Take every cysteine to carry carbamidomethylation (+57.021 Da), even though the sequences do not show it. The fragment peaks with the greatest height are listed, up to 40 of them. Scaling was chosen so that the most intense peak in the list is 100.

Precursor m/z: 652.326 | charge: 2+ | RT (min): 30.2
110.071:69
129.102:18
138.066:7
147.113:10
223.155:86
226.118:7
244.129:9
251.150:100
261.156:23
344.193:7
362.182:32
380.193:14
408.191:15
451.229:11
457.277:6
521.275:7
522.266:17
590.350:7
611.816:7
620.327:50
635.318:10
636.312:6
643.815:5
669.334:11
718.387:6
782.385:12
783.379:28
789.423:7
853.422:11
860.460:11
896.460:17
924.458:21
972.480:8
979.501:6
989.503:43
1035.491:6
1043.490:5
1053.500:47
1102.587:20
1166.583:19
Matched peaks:
147.113 → y_1+ +K
261.156 → y_2+ +N
408.191 → y_3+ +M[+15.9949]
521.275 → y_4+ +L
635.318 → y_5+ +N
782.385 → y_6+ +F
853.422 → y_7+ +A
924.458 → y_8+ +A
1053.500 → y_9+ +E
1166.583 → y_10+ +L
251.150 → b_2+ +HL
380.193 → b_3+ +E
451.229 → b_4+ +A
522.266 → b_5+ +A
669.334 → b_6+ +F
783.379 → b_7+ +N
896.460 → b_8+ +L
1043.490 → b_9+ +M[+15.9949]
129.102 → y_1-H2O+
244.129 → y_2-NH3+
344.193 → y_3-CH4SO+
457.277 → y_4-CH4SO+
718.387 → y_6-CH4SO+
789.423 → y_7-CH4SO+
860.460 → y_8-CH4SO+
989.503 → y_9-CH4SO+
1035.491 → y_9-H2O+
1102.587 → y_10-CH4SO+
362.182 → b_3-H2O+
979.501 → b_9-CH4SO+
223.155 → a_2+
620.327 → precursor-CH4SO++
643.815 → precursor-NH3++
110.071 → immonium H
Suggested sequence: HLEAAFNLM[+15.9949]NK
Estimated confidence: firm
Other contenders: nothing close
PTMs: oxidation on M9
Explained intensity: 95%
Cleavages seen: 10 of 10
Observed mass: 1302.637 Da

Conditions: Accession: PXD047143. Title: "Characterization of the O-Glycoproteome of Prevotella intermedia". The origin of the sample is Prevotella intermedia ATCC 25611 = DSM 20706. Conditions of this sample: strain: ATCC 25611. Proteolysis was carried out with trypsin. Instrument for these spectra: Orbitrap Fusion Lumos.